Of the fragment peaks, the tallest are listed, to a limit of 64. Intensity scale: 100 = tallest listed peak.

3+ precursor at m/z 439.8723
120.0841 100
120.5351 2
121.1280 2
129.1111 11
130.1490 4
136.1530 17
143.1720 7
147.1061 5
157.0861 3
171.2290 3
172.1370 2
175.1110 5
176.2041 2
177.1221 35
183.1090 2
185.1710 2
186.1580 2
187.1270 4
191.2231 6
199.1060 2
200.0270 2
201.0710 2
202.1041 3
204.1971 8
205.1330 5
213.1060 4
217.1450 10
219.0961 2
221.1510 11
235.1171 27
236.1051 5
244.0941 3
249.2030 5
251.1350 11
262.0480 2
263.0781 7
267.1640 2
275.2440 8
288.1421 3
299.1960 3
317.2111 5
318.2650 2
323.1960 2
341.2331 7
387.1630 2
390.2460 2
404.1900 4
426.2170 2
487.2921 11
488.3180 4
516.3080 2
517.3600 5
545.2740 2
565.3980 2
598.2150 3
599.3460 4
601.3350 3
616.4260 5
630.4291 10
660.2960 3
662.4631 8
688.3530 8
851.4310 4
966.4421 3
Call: GFFDYSNPDKK [90%]
Modifications: none; Precursor error: -6.6 ppm; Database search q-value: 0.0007; Protein: enoyl-CoA hydratase (AB1Y20_000089, A0AB34K5D5); Location: 616-626
Identified fragments: {"120.08": "imm(F)", "390.25": "y3", "426.22": "y7^2+", "487.29": "y4", "601.34": "y5", "688.35": "y6", "851.43": "y7", "966.44": "y8"}

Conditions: Source species: Prymnesium parvum. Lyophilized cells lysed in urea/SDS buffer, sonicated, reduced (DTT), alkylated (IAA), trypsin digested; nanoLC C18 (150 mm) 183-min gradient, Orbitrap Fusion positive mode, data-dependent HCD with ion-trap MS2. The sample: strain: 12B1; material: lyophilized cell pellet; extract: tryptic peptides (urea/SDS lysate). enzyme=trypsin. How were the spectra acquired? On Orbitrap Fusion, using HCD.